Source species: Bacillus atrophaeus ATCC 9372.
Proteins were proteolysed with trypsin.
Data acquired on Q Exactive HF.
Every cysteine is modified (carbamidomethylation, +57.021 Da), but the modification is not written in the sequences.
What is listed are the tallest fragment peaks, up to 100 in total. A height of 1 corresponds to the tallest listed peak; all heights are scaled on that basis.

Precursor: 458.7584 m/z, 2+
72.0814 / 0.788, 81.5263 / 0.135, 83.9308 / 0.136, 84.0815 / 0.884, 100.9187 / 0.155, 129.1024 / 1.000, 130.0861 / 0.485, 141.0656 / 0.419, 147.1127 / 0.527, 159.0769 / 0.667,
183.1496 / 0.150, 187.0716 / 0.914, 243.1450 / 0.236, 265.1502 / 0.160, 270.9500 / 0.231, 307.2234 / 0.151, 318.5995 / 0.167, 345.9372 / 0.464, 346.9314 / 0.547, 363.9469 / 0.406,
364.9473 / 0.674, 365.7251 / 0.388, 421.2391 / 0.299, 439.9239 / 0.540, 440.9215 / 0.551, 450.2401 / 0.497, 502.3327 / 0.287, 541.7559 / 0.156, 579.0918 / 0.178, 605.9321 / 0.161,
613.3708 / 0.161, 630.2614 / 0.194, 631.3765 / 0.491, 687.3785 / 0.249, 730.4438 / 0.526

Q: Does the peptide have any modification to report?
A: No modifications to list.

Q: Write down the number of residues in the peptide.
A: It has 8 residues.

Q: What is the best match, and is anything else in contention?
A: GEVENKLK
Match confidence: firm
Next best: none close

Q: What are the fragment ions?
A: 147.1127: y1, 502.3327: y4, 631.3765: y5, 730.4438: y6, 365.7251: y6++, 187.0716: b2, 129.1024: y1-H2O, 130.0861: y1-NH3, 613.3708: y5-H2O, 421.2391: y7-H2O++, 159.0769: a2, 450.2401: prec-NH3++, 243.1450: internal NK, 72.0814: imm V, 84.0815: imm K-NH3